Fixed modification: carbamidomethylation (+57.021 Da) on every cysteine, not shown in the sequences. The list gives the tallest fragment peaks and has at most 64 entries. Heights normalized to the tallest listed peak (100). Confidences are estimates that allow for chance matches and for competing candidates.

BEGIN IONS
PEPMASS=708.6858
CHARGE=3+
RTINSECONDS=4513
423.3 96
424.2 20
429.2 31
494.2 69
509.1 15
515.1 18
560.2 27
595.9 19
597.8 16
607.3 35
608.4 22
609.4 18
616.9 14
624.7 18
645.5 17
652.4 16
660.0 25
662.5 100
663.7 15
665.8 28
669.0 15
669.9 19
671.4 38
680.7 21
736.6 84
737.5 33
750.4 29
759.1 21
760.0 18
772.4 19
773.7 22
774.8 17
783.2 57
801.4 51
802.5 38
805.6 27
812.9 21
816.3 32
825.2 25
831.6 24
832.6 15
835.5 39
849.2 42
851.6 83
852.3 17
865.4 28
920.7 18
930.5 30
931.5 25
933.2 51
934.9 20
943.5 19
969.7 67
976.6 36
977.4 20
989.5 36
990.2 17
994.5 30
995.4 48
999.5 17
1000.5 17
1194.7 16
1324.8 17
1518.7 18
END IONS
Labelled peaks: y3 at 423.3; y3 M+1 at 424.2; b4 at 429.2; y4 at 494.2; b9++ at 509.1; b5 at 560.2; y10++ at 597.8; y5 at 607.3; y11++ at 662.5; y6 at 736.6; y6 M+1 at 737.5; b13-H2O++ at 750.4; y13++ at 783.2; b7 at 801.4; b14++ at 816.3; b15++ at 851.6; y7 at 865.4; b8 at 930.5; b16++ at 933.2; y16++ at 969.7; b17++ at 989.5; y8 at 994.5; y10 at 1194.7
Rank 1: ADLEMQIESLT[Formyl]EELAYLK
Estimated probability: 0.90
Elemental formula: C93H150N20O34S; Theoretical neutral mass: 2123.0344 Da; Share of listed intensity explained: 53%; Bond coverage: 14 of 17

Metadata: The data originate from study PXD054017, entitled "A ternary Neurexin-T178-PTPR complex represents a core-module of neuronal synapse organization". Species listed for the study: Mus musculus and Rattus norvegicus. Digested with trypsin. Expect fragment mass errors of up to 0.5 m/z.